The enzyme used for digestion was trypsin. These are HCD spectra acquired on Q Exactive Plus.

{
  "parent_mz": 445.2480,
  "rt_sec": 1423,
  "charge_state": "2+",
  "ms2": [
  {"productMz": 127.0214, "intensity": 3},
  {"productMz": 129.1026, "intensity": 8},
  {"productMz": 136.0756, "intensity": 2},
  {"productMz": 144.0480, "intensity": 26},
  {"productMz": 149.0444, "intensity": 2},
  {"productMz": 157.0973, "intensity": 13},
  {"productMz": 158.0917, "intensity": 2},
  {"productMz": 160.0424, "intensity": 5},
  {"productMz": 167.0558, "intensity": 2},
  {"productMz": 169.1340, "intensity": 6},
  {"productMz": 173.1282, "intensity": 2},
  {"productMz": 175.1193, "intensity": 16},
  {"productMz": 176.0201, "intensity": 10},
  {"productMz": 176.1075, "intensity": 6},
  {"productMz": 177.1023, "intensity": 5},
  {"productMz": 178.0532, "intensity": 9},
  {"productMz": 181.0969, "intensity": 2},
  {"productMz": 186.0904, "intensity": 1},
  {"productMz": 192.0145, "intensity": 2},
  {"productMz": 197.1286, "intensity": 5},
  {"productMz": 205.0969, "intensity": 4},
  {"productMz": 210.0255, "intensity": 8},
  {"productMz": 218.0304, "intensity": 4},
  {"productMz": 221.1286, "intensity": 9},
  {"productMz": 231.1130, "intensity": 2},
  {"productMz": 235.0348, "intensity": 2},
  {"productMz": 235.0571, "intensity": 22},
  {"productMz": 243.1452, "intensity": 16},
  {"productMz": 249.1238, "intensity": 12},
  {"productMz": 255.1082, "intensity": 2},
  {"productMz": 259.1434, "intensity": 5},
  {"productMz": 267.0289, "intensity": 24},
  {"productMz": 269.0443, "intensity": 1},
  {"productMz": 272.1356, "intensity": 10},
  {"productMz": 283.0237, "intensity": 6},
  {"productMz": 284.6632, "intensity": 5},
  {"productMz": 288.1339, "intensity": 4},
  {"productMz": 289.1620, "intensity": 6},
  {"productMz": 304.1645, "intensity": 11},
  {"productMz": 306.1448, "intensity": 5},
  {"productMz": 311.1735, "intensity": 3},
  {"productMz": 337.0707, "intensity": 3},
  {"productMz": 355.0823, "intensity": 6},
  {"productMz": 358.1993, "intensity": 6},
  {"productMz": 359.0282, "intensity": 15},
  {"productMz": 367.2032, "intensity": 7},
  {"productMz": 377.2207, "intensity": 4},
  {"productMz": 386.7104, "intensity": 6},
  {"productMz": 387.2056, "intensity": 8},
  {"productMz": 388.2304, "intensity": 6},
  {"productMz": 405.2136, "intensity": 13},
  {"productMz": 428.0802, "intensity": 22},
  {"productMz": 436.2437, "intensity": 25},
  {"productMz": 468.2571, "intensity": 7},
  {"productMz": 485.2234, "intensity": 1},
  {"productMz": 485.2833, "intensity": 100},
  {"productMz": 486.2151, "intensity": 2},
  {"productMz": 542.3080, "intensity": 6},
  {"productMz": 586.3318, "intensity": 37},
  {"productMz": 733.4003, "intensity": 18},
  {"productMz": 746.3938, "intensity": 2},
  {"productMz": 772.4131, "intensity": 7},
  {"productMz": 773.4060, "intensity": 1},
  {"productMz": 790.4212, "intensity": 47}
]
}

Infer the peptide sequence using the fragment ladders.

The precursor m/z of 445.2480 at charge 2+ translates to a neutral mass of 888.481 Da.

Start at 19.018 (water plus a proton) and follow the y series from the C-terminus:
y1 175.1193: +156.1015 = R
y2 289.1620: +114.0427 = N
y3 388.2304: +99.0684 = V
y4 485.2833: +97.0529 = P
y5 586.3318: +101.0485 = T
y6 733.4003: +147.0685 = F
y7 790.4212: +57.0209 = G
End of the y ladder to MH+: 99.07 = V

The b series is read from the N-terminus and starts from a proton (1.007):
b(n) 157.0973: +156.0900 = possibly R, or G + V (order not shown)
b(n) 304.1645: +147.0672 = F
b(n) 405.2136: +101.0491 = T

Match: VGFTPVNR, calculated mass 888.482 Da.

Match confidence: firm, 99%
Assigned peaks: 485.2833 -> y4 | 790.4212 -> y7 | 586.3318 -> y5 | 436.2437 -> p-H2O(2+) | 733.4003 -> y6 | 175.1193 -> y1 | 243.1452 -> y4(2+) | 157.0973 -> b2 | 405.2136 -> b4 | 249.1238 -> int(FT) | 304.1645 -> b3 | 272.1356 -> y2-NH3 | 221.1286 -> int(FT-CO) | 129.1026 -> a2 | 387.2056 -> b4-H2O | 468.2571 -> y4-NH3 | 772.4131 -> y7-H2O | 367.2032 -> y6(2+) | 169.1340 -> int(PV-CO) | 388.2304 -> y3 | 289.1620 -> y2 | 386.7104 -> y7-H2O(2+) | 358.1993 -> y6-H2O(2+) | 306.1448 -> int(GFT) | 197.1286 -> int(PV) | 177.1023 -> int(GF-CO) | 284.6632 -> y5-H2O(2+) | 288.1339 -> int(GFT-H2O) | 377.2207 -> a4 | 205.0969 -> int(GF) | 311.1735 -> int(PVN) | 231.1130 -> int(FT-H2O) | 158.0917 -> y1-NH3